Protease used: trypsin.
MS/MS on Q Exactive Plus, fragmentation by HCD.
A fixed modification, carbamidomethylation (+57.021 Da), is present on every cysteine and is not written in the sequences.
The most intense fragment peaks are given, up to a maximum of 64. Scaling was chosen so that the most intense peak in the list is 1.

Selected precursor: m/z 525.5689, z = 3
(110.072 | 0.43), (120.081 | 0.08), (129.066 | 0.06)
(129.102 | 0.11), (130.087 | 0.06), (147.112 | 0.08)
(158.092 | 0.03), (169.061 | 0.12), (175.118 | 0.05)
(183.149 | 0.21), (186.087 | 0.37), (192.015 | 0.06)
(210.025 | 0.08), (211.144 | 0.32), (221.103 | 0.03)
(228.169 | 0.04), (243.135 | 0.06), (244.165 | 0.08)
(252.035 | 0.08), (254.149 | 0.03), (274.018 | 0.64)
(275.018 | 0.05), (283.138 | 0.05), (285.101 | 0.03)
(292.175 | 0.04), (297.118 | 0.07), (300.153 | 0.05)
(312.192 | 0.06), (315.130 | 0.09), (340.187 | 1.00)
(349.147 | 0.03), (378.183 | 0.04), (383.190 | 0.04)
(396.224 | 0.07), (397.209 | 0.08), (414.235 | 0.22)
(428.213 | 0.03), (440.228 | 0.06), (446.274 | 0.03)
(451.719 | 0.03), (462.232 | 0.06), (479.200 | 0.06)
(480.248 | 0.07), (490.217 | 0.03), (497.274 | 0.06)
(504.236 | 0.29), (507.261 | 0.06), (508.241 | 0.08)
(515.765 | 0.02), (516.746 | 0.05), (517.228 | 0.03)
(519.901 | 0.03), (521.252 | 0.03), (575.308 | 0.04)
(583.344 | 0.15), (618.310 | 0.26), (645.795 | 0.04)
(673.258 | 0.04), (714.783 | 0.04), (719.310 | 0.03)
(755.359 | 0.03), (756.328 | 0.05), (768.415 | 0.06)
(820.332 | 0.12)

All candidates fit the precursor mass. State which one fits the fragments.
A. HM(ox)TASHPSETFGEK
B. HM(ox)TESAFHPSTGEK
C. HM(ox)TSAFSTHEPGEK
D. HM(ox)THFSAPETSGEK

Answer: B
b and y ion matches: 6 for A, 13 for B, 5 for C and 6 for D.

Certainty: confident, 99%
Assigned peaks: 110.072 (H immonium), 120.081 (F immonium), 129.102 (y1-H2O), 130.087 (y1-NH3), 147.112 (y1), 221.103 (b2-CH4SO), 285.101 (b2), 378.183 (y7²⁺), 451.719 (y8²⁺), 479.200 (b8²⁺), 504.236 (y5-NH3), 519.901 (p-NH3³⁺), 521.252 (y5), 618.310 (y6), 645.795 (y12²⁺), 673.258 (b6), 714.783 (b13²⁺), 719.310 (y13²⁺), 755.359 (y7), 756.328 (b7-CH4SO), 820.332 (b7)